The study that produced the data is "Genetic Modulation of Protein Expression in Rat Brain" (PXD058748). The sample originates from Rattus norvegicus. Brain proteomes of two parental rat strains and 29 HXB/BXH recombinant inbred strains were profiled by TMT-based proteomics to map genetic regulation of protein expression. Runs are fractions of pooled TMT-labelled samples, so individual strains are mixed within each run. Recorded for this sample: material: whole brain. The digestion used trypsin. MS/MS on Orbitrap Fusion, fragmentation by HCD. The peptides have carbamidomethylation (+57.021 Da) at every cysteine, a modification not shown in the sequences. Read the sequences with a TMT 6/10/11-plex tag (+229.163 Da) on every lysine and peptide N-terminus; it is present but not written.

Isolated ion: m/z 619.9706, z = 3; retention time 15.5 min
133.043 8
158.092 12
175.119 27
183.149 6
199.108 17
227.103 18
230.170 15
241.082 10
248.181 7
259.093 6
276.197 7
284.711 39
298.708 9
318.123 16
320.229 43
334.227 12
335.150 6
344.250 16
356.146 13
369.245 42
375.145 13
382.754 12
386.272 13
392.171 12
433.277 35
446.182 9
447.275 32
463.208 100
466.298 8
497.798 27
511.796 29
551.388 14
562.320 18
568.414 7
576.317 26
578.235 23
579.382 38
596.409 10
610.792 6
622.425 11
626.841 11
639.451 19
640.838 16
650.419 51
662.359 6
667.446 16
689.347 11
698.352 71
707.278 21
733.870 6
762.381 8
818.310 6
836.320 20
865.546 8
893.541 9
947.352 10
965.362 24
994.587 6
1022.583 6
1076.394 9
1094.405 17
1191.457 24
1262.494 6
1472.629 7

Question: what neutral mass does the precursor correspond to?
1856.890 Da, the result of (m/z minus 1.00728) times 3.

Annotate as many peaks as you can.
* 175.12 = y_1
* 335.15 = y_2
* 392.17 = y_3
* 463.21 = y_4
* 578.24 = y_5
* 707.28 = y_6
* 836.32 = y_7
* 965.36 = y_8
* 1094.41 = y_9
* 1191.46 = y_10
* 1262.49 = y_11
* 1472.63 = y_13
* 386.27 = b_1
* 596.41 = b_3
* 298.71 = b_3^2+
* 667.45 = b_4
* 334.23 = b_4^2+
* 382.75 = b_5^2+
* 893.54 = b_6
* 447.28 = b_6^2+
* 1022.58 = b_7
* 511.80 = b_7^2+
* 576.32 = b_8^2+
* 640.84 = b_9^2+
* 698.35 = b_10^2+
* 733.87 = b_11^2+
* 762.38 = b_12^2+
* 158.09 = y_1-17
* 318.12 = y_2-17
* 375.15 = y_3-17
* 446.18 = y_4-17
* 818.31 = y_7-18
* 947.35 = y_8-18
* 1076.39 = y_9-18
* 466.30 = b_2-17
* 579.38 = b_3-17
* 650.42 = b_4-17
* 689.35 = b_10-18^2+
* 568.41 = a_3
* 639.45 = a_4
* 865.55 = a_6
* 994.59 = a_7
* 199.11 = internal PE-28
* 227.10 = internal PE
* 241.08 = internal EE-18
* 259.09 = internal EE
* 356.15 = internal PEE
* 133.04 = Imm-C(cam)
* 230.17 = whole tag

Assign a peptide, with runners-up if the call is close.
1. RPLAPEEEEDAGCR (99%)

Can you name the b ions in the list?
b1, b3, b4, b5, b6, b7, b8, b9, b10, b11 and b12.

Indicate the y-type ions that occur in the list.
y1, y2, y3, y4, y5, y6, y7, y8, y9, y10, y11 and y13.

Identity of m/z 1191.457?
That's y_10 at m/z 1191.457, in other words the last 10 residues (PEEEEDAGCR), charge 1+.